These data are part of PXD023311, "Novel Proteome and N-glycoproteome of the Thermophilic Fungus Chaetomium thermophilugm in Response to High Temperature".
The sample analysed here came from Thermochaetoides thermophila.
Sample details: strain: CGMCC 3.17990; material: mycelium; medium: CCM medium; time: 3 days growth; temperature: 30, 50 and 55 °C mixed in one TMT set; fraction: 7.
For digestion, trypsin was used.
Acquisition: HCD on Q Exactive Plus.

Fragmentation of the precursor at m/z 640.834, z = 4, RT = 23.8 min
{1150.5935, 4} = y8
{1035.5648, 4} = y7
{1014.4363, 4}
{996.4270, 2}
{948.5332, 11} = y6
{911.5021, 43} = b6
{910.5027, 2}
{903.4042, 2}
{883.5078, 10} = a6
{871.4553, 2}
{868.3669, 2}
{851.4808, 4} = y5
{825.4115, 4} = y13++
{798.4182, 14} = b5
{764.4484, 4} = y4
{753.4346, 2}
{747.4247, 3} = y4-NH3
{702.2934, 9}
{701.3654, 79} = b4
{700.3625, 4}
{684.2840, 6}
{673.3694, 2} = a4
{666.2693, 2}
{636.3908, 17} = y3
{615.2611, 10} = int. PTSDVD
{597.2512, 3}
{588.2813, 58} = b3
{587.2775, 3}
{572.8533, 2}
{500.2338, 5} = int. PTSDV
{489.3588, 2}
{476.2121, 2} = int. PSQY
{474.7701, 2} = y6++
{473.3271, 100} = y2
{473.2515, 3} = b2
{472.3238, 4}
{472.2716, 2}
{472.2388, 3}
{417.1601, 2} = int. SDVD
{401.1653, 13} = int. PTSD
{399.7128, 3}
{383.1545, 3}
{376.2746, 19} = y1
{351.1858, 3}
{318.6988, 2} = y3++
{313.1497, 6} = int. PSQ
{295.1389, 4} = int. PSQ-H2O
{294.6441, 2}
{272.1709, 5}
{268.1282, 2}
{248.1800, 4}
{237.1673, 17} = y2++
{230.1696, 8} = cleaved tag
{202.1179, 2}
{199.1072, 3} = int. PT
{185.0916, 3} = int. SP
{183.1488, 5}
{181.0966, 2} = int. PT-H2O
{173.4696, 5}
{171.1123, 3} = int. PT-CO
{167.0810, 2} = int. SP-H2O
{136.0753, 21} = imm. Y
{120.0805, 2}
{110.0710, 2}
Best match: (tmt)-ENDLPIPTSDVDSPSQYPK(tmt)
Posterior probability: 99%
Modified residues: a TMT 6/10/11-plex tag on the N-terminus and a TMT 6/10/11-plex tag on K19
Chemical formula: C107[13C]8H180N24[15N]2O39
Calculated mass: 2559.3110 Da
Matched intensity: 84%
Bond coverage: 13 of 18
Protein: O-methyltransferase C-terminal domain-containing protein (CTHT_0014040, G0S1L6)
Species: Chaetomium thermophilum
Neutral mass: 2559.307 Da